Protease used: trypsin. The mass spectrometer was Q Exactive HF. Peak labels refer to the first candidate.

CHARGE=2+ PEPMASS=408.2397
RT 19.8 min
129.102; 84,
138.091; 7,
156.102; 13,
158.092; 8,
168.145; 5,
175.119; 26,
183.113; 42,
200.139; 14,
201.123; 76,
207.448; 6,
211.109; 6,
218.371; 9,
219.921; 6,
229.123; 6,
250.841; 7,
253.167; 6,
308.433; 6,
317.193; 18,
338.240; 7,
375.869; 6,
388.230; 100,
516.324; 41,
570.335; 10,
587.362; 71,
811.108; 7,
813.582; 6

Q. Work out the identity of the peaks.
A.
175.119: y1
317.193: y3
388.230: y4
516.324: y5
587.362: y6
158.092: y1-NH3
211.109: b2-H2O
201.123: a2
200.139: int AK

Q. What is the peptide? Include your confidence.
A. EVAKAAAR
ID confidence: firm, 99%
Other candidates: none in contention

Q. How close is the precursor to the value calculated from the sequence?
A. -1.5 ppm, based on a calculated m/z of 408.2403.

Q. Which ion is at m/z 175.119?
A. Ion: y1. m/z: 175.119. Corresponds to the last residue (R), charge 1+.

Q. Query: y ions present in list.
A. y1, y3, y4, y5 and y6.

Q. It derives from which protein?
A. Meiotically up-regulated gene 86 protein (Aud_000524, A0A8H3PFQ0, Aspergillus udagawae), residues 41 to 48; number of other genes with the same peptide: 3.